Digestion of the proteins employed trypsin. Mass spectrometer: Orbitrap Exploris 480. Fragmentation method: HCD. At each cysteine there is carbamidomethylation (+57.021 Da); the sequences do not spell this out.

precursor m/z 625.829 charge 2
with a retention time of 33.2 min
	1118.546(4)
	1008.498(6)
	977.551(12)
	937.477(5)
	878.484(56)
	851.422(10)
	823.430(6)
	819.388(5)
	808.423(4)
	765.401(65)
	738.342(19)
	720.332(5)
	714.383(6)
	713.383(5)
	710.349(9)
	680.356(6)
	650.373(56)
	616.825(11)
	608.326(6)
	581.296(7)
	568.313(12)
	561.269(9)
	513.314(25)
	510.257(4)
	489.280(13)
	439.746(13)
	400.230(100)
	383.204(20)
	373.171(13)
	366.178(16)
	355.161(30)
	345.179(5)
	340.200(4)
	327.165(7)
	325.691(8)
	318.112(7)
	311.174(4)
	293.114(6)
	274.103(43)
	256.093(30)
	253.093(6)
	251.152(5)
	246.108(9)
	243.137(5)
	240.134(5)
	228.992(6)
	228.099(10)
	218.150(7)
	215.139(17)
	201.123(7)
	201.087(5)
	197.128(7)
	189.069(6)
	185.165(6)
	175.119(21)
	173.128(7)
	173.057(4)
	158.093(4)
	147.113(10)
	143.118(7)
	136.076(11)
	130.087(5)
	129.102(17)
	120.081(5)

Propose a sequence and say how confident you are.
N[+0.9840]GTVIDHIPAGR 99%

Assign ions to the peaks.
- 158.09: y(1)-NH3
- 173.06: b(2)
- 173.13: int. TV-CO
- 175.12: y(1)
- 201.12: int. TV
- 246.11: a(3)
- 251.15: int. HI
- 253.09: int. DH
- 256.09: b(3)-H2O
- 274.10: b(3)
- 325.69: y(6)++
- 345.18: a(4)
- 355.16: b(4)-H2O
- 366.18: int. IDH
- 373.17: b(4)
- 383.20: y(7)++
- 400.23: y(4)
- 439.75: y(8)++
- 489.28: y(9)++
- 510.26: b(10)++
- 513.31: y(5)
- 568.31: y(11)++
- 616.83: precursor-H2O++
- 650.37: y(6)
- 710.35: a(7)
- 720.33: b(7)-H2O
- 738.34: b(7)
- 765.40: y(7)
- 823.43: a(8)
- 851.42: b(8)
- 878.48: y(8)
- 977.55: y(9)

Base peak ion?
The identity of the m/z 400.230 peak is y(4): the last 4 residues (PAGR), charge 1+.